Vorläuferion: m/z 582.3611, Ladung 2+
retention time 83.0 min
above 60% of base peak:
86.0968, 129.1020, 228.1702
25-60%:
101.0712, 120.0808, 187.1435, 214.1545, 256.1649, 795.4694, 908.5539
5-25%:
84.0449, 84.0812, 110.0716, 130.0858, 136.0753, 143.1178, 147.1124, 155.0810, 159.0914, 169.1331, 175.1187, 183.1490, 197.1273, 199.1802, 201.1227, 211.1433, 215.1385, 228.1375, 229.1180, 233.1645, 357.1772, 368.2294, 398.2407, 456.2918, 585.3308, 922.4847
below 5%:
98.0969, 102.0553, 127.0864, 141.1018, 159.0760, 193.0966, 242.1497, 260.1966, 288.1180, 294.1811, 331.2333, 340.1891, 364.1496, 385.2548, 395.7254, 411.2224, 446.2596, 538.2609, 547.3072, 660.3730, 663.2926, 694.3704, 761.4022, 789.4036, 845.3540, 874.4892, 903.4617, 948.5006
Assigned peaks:
- y1, 175.1187
- y3, 385.2548
- y4, 456.2918
- y5, 585.3308
- y7, 795.4694
- y7²⁺, 398.2407
- y8, 908.5539
- b2, 256.1649
- y3-NH3, 368.2294
- a1, 129.1020
- a2, 228.1702
- LP-CO internal, 183.1490
- LP internal, 211.1433
- PIEA internal, 411.2224
- immonium E-H2O, 84.0449
- immonium L/I, 86.0968
- immonium E, 102.0553
Interpretation: (cam)-VVLPIEAPIR [60%]
Measured neutral mass: 1162.708 Da

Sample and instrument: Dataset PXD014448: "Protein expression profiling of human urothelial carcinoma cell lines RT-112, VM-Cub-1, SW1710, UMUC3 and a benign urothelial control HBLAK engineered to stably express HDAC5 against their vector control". Taxonomy: Homo sapiens. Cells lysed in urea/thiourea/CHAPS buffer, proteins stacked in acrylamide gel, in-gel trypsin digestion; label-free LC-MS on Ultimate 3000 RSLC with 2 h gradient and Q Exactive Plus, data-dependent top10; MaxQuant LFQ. Sample details: strain: UM-UC-3; material: cultured cells; genotype: HDAC5 overexpression (lentiviral); health: urothelial carcinoma; medium: DMEM GlutaMAX with 10% fetal calf serum. The proteins underwent trypsin digestion. MS/MS fragmentation: HCD.